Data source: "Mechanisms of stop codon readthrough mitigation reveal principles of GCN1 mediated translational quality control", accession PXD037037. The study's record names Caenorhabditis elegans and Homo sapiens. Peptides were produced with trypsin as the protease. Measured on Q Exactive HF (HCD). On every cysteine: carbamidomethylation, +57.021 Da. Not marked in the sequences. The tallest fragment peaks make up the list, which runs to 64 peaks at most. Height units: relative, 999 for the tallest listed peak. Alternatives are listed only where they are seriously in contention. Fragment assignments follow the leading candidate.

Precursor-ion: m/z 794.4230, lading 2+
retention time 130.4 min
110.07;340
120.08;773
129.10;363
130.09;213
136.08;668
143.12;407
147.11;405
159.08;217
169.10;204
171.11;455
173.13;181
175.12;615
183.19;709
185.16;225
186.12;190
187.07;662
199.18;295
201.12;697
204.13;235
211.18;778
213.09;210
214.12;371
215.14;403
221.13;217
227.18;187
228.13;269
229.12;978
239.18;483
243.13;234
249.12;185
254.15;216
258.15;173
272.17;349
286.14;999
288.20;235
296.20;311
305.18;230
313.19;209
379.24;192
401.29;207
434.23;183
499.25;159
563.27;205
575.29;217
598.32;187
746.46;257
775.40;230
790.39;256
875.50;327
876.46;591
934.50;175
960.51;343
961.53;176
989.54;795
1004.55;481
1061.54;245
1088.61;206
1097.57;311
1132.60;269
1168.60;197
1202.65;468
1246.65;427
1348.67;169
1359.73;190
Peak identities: y1 +R 175.12, y2 +I 288.20, y3 +I 401.29, y6 +TML 746.46, y7 +E 875.50, y8 +E 1004.55, y9 +Q 1132.60, y10 +N 1246.65, y11 +L 1359.73, b2 +VE 229.12, a2 201.12
Top hit: VELNQEETMLIIR, probability 99%
Error: -1.5 ppm
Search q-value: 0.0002
Source protein: SWI/SNF chromatin remodeling complex core catalytic subunit swsn-4 (swsn-4, G5EF53)
Location: 733-745
Species: Caenorhabditis elegans
Neutral mass: 1586.831 Da
Order not fixed by the main ion series: V1-E2, T8-L10